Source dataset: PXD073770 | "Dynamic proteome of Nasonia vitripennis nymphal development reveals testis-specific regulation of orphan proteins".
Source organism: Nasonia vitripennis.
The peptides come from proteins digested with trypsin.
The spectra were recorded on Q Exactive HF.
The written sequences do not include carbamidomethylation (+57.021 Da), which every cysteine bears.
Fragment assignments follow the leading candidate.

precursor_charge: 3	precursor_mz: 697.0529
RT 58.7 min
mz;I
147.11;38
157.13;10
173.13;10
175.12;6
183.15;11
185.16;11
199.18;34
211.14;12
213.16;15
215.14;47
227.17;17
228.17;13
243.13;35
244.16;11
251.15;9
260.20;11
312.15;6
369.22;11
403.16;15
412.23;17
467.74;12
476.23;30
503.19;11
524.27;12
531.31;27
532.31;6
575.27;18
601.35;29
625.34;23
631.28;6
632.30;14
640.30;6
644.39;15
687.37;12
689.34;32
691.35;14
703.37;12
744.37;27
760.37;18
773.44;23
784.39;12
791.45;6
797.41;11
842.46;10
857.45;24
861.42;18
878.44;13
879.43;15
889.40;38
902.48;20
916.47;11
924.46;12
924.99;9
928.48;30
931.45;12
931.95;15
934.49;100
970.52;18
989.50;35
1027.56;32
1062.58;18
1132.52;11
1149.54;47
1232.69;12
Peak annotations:
* 147.11 = y1
* 312.15 = int PDV
* 467.74 = y8 2+
* 503.19 = int ICND
* 524.27 = y4
* 631.28 = b5
* 744.37 = b6
* 857.45 = b7
* 916.47 = y8-H2O
* 924.46 = y16 2+
* 928.48 = b8
* 934.49 = y8
* 1027.56 = b9
* 1062.58 = y9
* 1232.69 = y11
Likeliest peptide: KICNDIIAVKPDVVFTEK
Match probability: 0.90
Chemical formula: C94H157N23O28S
Error: +3.8 ppm
Share of listed intensity explained: 29%
Neutral mass: 2088.137 Da